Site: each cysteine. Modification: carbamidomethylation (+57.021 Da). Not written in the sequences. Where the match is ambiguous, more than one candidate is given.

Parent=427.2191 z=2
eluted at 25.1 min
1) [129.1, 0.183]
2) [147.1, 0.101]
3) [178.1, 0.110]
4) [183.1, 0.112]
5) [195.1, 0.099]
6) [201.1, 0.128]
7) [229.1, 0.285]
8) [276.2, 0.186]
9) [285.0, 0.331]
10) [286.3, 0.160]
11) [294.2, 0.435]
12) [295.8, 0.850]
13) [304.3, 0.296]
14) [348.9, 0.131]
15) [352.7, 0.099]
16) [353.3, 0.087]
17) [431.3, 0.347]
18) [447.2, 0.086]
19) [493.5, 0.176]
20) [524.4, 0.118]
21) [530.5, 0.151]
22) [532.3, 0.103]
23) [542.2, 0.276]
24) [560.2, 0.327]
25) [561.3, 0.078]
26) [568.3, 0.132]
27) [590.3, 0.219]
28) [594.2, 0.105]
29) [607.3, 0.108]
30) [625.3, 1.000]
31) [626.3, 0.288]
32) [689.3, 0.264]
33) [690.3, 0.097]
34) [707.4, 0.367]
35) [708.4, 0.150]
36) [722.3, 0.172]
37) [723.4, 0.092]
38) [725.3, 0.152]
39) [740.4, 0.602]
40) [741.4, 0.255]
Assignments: 129.1 y1-H2O; 147.1 y1; 201.1 a2; 229.1 b2; 276.2 y2-H2O; 285.0 y4 2+; 294.2 y2; 431.3 y3; 532.3 a5; 542.2 b5-H2O; 560.2 b5; 561.3 b5 isotope; 568.3 y4; 625.3 y5; 626.3 y5 isotope; 689.3 b6-H2O; 690.3 b6-H2O isotope; 707.4 b6; 708.4 b6 isotope; 740.4 y6; 741.4 y6 isotope
Peptide matches: {"IDGHHFK": "secure, 99%"}
Mods: none | Calculated monoisotopic mass: 852.4242 Da | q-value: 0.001 | Organism: Bdellovibrio bacteriovorus | Residues whose order the peaks leave open: none

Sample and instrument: Recorded for this sample: organism: Bdellovibrio bacteriovorus; material: cells; extract: sucrose gradient top fraction (soluble cytosolic proteins); method: LTQ Orbitrap Velos, CID, 120 min stepped gradient. The sample was digested using trypsin. Fragmentation was carried out by CID. Low-resolution MS/MS; allow 0.5 m/z on fragment masses.